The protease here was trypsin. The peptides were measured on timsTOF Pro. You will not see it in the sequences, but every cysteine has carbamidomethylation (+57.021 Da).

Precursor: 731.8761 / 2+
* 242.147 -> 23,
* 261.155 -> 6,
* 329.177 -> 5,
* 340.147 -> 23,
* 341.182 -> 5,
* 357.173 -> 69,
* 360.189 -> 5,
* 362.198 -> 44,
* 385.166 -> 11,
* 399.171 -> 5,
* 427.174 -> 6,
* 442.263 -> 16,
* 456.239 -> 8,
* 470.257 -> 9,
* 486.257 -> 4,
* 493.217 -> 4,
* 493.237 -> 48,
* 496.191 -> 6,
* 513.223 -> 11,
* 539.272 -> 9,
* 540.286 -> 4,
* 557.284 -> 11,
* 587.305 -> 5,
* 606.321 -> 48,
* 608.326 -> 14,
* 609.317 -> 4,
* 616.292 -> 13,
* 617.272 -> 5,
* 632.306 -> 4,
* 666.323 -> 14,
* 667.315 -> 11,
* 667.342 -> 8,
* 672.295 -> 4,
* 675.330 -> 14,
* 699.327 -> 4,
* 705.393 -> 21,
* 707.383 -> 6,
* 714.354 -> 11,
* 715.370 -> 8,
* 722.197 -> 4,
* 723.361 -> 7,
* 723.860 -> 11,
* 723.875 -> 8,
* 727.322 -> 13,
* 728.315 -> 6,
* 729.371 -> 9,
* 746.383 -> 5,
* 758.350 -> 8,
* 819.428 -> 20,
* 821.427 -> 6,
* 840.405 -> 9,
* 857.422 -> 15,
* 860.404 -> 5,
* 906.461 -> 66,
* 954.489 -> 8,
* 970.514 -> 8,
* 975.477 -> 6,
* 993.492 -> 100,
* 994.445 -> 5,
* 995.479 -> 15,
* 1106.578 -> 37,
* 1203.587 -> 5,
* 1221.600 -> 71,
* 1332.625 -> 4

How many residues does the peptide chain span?
13 residues long.

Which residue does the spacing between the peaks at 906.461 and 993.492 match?
Subtraction gives 87.031, which matches the residue mass of serine (S) (87.032).

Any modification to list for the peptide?
No, none.

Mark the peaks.
261.155 y2 +NK, 362.198 y3 +T, 493.237 y4 +M, 606.321 y5 +L, 705.393 y6 +V, 819.428 y7 +N, 906.461 y8 +S, 993.492 y9 +S, 1106.578 y10 +L, 1221.600 y11 +D, 675.330 y12++ +Q, 242.147 b2 +LQ, 357.173 b3 +D, 470.257 b4 +L, 557.284 b5 +S, 758.350 b7 +SN, 857.422 b8 +V, 970.514 b9 +L, 975.477 y9-H2O, 1203.587 y11-H2O, 1332.625 y12-NH3, 666.323 y12-H2O++, 340.147 b3-NH3, 539.272 b5-H2O, 840.405 b8-NH3, 329.177 a3, 442.263 a4, 723.361 parent-NH3++, 723.860 parent-NH3++ iso1

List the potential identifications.
1) LQDLSSNVLMTNK: 99%

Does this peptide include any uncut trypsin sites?
No missed cleavages.